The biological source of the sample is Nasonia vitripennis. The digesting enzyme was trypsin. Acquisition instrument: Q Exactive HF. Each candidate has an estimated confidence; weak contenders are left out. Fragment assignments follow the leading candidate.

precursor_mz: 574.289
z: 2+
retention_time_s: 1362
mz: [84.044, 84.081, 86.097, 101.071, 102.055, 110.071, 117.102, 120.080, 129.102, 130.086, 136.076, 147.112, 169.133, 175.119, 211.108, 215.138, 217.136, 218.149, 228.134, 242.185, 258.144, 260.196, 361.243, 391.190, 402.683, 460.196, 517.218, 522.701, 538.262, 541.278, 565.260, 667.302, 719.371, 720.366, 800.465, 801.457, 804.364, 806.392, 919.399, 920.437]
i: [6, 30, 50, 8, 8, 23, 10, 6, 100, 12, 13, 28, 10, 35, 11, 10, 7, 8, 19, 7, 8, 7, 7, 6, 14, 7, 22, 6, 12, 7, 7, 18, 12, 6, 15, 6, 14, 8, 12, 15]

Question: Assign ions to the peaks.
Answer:
147.11  y1 +K
218.15  y2 +A
719.37  y6
806.39  y7 +S
920.44  y8 +N
228.13  b2 +VQ
129.10  y1-H2O
130.09  y1-NH3
211.11  b2-NH3
84.04  imm(E-H2O)
84.08  imm(K-NH3)
101.07  imm(Q)
102.06  imm(E)
120.08  imm(F)

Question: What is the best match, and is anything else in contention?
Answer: VQNSPEFQAK
Assignment confidence: high, 99%
Alternative assignments: none close
Another precursor seems to contribute: INDHEFTDR [z=2] - y1 175.12, y3 391.19, y4 538.26, y5 667.30, y6 804.36